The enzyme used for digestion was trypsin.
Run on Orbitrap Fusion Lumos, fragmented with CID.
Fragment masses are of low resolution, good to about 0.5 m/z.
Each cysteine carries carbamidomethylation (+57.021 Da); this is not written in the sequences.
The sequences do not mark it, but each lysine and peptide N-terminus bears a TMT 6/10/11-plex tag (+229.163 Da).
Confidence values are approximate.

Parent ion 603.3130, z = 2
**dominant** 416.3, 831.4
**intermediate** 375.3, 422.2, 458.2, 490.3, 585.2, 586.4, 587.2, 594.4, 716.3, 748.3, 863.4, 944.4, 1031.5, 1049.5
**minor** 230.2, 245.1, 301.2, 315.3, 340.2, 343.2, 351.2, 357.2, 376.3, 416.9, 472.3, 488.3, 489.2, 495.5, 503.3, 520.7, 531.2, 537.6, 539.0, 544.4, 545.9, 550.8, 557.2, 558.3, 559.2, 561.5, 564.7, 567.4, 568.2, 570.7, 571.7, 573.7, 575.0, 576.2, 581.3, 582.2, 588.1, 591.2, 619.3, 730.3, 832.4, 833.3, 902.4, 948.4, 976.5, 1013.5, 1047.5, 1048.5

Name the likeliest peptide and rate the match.
IDEEDLSR (0.99)

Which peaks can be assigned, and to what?
245.1 y2-NH3; 315.3 a1; 343.2 b1; 357.2 y3-H2O; 375.3 y3; 376.3 y3 13C; 458.2 b2; 472.3 y4-H2O; 490.3 y4; 594.4 p-H2O++; 619.3 y5; 716.3 b4; 730.3 y6-H2O; 748.3 y6; 831.4 b5; 832.4 b5 13C; 863.4 y7; 944.4 b6; 1013.5 b7-H2O; 1031.5 b7

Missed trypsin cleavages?
The peptide contains none.

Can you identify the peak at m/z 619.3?
m/z 619.3 represents y5, namely the last 5 residues (EDLSR), charge 1+.

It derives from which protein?
Laccase domain containing 1 (Lacc1, A0ABK0LVZ9), residues 95 to 102 (shared; other genes: 1).